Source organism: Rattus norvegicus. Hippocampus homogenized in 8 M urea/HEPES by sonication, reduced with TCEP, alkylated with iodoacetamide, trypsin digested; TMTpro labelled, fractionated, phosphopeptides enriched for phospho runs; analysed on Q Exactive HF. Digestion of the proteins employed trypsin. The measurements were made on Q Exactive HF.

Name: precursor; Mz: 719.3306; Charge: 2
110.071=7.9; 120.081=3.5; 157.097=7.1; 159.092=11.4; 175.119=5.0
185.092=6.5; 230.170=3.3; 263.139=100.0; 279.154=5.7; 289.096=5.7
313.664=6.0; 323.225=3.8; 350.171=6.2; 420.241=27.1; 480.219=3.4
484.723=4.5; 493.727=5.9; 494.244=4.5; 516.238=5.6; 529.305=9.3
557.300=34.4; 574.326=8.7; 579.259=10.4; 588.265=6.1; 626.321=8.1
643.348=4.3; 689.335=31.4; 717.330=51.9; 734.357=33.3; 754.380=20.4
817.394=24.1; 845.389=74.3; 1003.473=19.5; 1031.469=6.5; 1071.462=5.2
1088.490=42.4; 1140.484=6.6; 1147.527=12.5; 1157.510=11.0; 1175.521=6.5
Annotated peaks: 110.071 = Imm-H | 120.081 = Imm-F | 157.097 = internal SP-CO | 159.092 = Imm-W | 185.092 = internal SP | 263.139 = y2 | 289.096 = internal C(cam)Q | 350.171 = y3 | 420.241 = b1 | 516.238 = b5++ | 529.305 = a2 | 557.300 = b2 | 579.259 = b7-H2O++ | 588.265 = b7++ | 689.335 = a3 | 717.330 = b3 | 817.394 = a4 | 845.389 = b4 | 1003.473 = a5 | 1031.469 = b5 | 1071.462 = b6-NH3 | 1088.490 = b6 | 1147.527 = a7 | 1157.510 = b7-H2O | 1175.521 = b7
Sequence: (tmtpro)-DHC(cam)QWGSPF (99%)
Mods: a TMTpro tag on the N-terminus and carbamidomethylation on C3; Elemental formula: C58[13C]7H89N15[15N]2O18S; Calculated mass: 1436.6468 Da; Mass error: -0.1 ppm; Bond coverage: 7 of 8; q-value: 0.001; Precursor neutral mass: 1436.647 Da; Cleavage: one end was not made by the enzyme; Order not fixed by the main ion series: P8-F9